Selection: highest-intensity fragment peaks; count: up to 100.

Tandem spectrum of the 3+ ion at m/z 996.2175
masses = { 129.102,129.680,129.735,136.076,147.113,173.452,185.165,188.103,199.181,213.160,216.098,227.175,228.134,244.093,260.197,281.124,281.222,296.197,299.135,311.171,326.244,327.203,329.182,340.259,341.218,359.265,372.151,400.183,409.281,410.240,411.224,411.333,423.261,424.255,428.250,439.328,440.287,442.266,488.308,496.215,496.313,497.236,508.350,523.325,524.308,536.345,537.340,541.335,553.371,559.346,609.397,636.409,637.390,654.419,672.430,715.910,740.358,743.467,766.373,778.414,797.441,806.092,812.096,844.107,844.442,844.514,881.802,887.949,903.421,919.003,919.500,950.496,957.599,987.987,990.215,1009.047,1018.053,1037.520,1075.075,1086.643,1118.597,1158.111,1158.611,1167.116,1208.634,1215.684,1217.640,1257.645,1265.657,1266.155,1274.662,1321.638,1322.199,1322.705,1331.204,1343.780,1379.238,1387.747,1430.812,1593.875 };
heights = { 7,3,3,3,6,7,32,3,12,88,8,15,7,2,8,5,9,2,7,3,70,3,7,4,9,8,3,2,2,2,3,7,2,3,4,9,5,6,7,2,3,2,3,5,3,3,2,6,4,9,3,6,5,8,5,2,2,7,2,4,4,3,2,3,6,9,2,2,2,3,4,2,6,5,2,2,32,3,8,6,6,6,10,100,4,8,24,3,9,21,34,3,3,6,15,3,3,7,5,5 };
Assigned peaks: 147.113 = y1, 260.197 = y2, 359.265 = y3, 488.308 = y4, 559.346 = y5, 672.430 = y6, 743.467 = y7, 844.514 = y8, 957.599 = y9, 1086.643 = y10, 1215.684 = y11, 1343.780 = y12, 1430.812 = y13, 715.910 = y13^2, 1593.875 = y14, 797.441 = y14^2, 919.003 = y17^2, 1018.053 = y19^2, 1075.075 = y20^2, 1118.597 = y21^2, 1167.116 = y22^2, 1217.640 = y23^2, 1274.662 = y24^2, 1331.204 = y25^2, 1387.747 = y26^2, 213.160 = b2, 326.244 = b3, 439.328 = b4, 553.371 = b5, 654.419 = b6, 1158.111 = b22^2, 129.102 = y1-18, 541.335 = y5-18, 1009.047 = y19-18^2, 1158.611 = y22-17^2, 1208.634 = y23-18^2, 1265.657 = y24-18^2, 1266.155 = y24-17^2, 1322.199 = y25-18^2, 1379.238 = y26-17^2, 536.345 = b5-17, 636.409 = b6-18, 637.390 = b6-17, 185.165 = a2, 411.333 = a4, 990.215 = parent-18^3, 188.103 = int NT-28, 199.181 = int LL-28, 216.098 = int NT, 227.175 = int LL, 228.134 = int LN, 281.124 = int PSN-18, 299.135 = int PSN, 311.171 = int LNT-18, 329.182 = int LNT, 340.259 = int LLL, 341.218 = int LLN, 400.183 = int NTPS, 442.266 = int LLNT, 497.236 = int PSNPT, 136.076 = Y immonium, 919.500 = y17^2+i, 1322.705 = y25-18^2+i
Proposed peptides: {"VLLLNTPSNPTGSVYSKEELTALAEVLK": 0.99}
Modified residues: none; Monoisotopic mass: 2985.6274 Da; Precursor error: +1.1 ppm; Share of listed intensity explained: 86%; Cleavages seen: 23 of 27; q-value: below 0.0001; Protein match: Aspartate aminotransferase (aspC, A0AA86ALJ5); Position in protein: 151-178; Organism: Sulfurospirillum multivorans; Neutral mass: 2985.631 Da

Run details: Species in the dataset: Sulfurospirillum multivorans and Sulfurospirillum cavolei NBRC 109482. Recorded for this sample: material: cells; extract: crude extract, short SDS gel cleanup. The proteins had been digested by trypsin. MS/MS on Orbitrap Fusion, fragmentation by HCD.